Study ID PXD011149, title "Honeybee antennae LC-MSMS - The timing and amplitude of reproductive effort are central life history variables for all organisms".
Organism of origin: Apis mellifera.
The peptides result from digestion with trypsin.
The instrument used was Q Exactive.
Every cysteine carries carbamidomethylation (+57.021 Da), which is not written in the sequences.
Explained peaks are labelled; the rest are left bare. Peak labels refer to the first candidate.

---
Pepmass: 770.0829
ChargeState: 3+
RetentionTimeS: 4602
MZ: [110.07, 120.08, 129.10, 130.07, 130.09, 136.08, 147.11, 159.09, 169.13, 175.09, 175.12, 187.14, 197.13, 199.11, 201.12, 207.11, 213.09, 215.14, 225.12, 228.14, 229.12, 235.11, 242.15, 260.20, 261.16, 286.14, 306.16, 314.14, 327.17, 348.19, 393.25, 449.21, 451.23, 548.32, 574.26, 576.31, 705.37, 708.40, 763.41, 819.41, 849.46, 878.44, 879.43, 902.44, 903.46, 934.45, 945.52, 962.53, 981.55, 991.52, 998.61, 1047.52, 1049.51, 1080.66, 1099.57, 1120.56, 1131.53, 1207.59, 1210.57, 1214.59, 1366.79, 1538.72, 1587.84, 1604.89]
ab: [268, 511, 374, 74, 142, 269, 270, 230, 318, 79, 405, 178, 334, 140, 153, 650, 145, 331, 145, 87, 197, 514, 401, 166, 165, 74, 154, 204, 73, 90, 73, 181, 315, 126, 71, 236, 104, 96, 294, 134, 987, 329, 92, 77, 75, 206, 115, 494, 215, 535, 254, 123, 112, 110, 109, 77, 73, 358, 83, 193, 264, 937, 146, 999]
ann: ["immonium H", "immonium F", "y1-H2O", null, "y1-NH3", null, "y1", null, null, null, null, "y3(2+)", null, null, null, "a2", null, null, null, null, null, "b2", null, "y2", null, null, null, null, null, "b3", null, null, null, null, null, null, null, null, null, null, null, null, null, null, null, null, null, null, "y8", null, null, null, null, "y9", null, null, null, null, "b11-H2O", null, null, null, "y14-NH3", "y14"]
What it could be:
* SFLQVEPGNQQVQHLETLIK (prob. 90%)
PTMs: none
Monoisotopic mass: 2307.2223 Da
Precursor error: +2.0 ppm
Explained intensity: 30%
Backbone bonds with an ion: 8 of 19
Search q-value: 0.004
From protein: Mitochondrial fission 1 protein (551255, A0A7M7R7X8)
Location: 96-115
Observed mass: 2307.227 Da
Order taken from the database: S1-F2, Q4-E6, P7-Q11, Q13-T17